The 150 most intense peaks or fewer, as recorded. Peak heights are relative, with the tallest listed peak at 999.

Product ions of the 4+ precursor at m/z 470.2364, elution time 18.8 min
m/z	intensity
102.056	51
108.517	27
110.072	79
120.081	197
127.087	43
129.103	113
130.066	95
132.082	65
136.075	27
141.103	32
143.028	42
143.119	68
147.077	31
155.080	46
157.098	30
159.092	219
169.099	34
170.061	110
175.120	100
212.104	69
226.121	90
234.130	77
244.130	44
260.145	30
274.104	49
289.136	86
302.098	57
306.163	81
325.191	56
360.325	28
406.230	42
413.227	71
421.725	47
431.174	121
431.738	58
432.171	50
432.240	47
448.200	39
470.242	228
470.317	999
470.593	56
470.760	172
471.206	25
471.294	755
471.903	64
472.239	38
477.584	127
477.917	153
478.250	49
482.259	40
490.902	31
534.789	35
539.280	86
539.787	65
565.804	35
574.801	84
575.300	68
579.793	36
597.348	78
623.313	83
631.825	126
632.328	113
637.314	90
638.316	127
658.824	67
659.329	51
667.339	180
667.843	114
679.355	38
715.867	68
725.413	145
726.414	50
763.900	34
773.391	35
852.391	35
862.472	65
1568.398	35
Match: WFGGPANANTHQALHTR
P(correct): 99%
Mods: none
Formula: C83H120N28O23
Calculated monoisotopic mass: 1876.9081 Da
Mass error: +4.5 ppm
Cleavages seen: 11 of 16
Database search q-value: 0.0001
Peak labels:
immonium H 110.072
immonium F 120.081
internal PA-CO 141.103
immonium W 159.092
internal PA 169.099
y1 175.120
internal GGP 212.104
internal GPA 226.121
a2 306.163
y3 413.227
y7++ 431.738
y7++ 13C 432.240
b4 448.200
y13+++ 477.584
y13+++ 13C 477.917
y13+++ 13C2 478.250
y8++ 482.259
y9++ 539.280
y9++ 13C 539.787
y10-H2O++ 565.804
y10++ 574.801
y10++ 13C 575.300
y5 597.348
y11-NH3++ 623.313
y11++ 631.825
y11++ 13C 632.328
y12-NH3++ 658.824
y12-NH3++ 13C 659.329
y12++ 667.339
y12++ 13C 667.843
y13++ 715.867
y6 725.413
y6 13C 726.414
y15-H2O++ 763.900
b16++ 852.391
y7 862.472

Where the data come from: Origin (species): Desulfofundulus sp. TPOSR. Recorded for this sample: strain: TPOSR (DSM 110707); genome: GCF_011393055.1; material: cells; treatment: lactate (20 mM) as electron donor; time: mid-exponential phase. Proteolytic enzyme: trypsin. Measured on Orbitrap Exploris 480 (HCD).